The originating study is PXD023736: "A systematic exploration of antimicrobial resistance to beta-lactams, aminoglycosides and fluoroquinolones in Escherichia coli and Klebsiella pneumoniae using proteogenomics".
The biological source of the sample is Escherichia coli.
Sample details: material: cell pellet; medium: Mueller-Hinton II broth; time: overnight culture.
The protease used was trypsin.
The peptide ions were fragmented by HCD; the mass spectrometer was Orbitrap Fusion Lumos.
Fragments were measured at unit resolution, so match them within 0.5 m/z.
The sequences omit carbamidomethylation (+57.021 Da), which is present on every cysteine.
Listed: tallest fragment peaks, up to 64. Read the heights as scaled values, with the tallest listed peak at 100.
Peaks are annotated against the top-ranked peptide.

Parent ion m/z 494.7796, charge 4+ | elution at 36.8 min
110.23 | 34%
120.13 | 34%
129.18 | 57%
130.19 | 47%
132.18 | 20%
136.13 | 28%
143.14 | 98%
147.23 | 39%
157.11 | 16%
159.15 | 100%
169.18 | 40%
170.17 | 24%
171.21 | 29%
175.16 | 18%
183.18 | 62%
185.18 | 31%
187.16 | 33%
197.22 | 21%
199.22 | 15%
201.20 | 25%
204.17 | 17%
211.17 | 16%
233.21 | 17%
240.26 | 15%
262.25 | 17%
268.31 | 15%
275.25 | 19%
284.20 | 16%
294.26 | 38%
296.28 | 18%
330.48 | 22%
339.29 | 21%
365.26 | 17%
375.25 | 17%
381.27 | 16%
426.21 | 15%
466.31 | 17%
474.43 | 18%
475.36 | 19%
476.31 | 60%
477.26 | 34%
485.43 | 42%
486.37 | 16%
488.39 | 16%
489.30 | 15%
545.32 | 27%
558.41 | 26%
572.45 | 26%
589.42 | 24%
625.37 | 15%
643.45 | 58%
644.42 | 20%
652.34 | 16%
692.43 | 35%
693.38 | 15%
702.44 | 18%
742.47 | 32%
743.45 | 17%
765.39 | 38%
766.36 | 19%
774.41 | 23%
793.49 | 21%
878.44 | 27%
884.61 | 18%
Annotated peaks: 147.23 -> y1, 275.25 -> y2, 485.43 -> y4, 572.45 -> y5, 643.45 -> y6, 742.47 -> y7, 171.21 -> b2, 284.20 -> b3, 375.25 -> b7++, 129.18 -> y1-H2O, 466.31 -> b5-H2O, 143.14 -> a2, 110.23 -> immonium H, 159.15 -> immonium W, 486.37 -> y4 M+1, 644.42 -> y6 M+1, 743.45 -> y7 M+1
Peptide call: GLIAEHQGELWVASPLKK (confidence 0.99)
Modifications: none | Formula: C91H146N24O25 | Bond coverage: 9 of 17 | Protein match: Nitrite reductase (NADH) small subunit (nirD, P0A9I9) | Residues: 57-74 | Protein's organism: Escherichia coli | Measured neutral mass: 1975.089 Da | Residues the ladder does not order: G1-L2, A4-Q7, G8-W11, P15-L16